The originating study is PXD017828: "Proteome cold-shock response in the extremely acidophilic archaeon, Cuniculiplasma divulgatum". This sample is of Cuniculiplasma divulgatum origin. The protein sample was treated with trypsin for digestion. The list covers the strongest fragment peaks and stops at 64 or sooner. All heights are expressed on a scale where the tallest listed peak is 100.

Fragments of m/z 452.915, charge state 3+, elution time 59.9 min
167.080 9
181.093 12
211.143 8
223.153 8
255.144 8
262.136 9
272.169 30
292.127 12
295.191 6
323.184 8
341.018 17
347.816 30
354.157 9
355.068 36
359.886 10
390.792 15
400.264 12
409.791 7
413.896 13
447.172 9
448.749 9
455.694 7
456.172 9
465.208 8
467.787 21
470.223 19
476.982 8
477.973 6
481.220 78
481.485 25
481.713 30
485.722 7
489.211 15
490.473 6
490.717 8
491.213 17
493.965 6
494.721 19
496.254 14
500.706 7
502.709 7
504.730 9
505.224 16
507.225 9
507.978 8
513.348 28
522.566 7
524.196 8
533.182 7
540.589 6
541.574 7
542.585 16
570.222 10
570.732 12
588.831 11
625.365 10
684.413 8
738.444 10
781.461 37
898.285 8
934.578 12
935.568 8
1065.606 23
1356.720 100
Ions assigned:
262.136 → y2 +DK
625.365 → y5 +HLI
738.444 → y6 +I
934.578 → y8 +PV
467.787 → y8++
1065.606 → y9 +M
292.127 → b2 +YQ
588.831 → y10-NH3++
1356.720 → precursor
Proposed sequence: YQMPVIHLIDK
Confidence in the match: 0.90
Mods: none; Explained intensity: 22%; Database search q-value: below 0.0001; From protein: 2-oxoglutarate synthase subunit KorA (CPM_1378, A0A1N5VI61); Location: 402-412; Species: Cuniculiplasma divulgatum; Observed mass: 1355.723 Da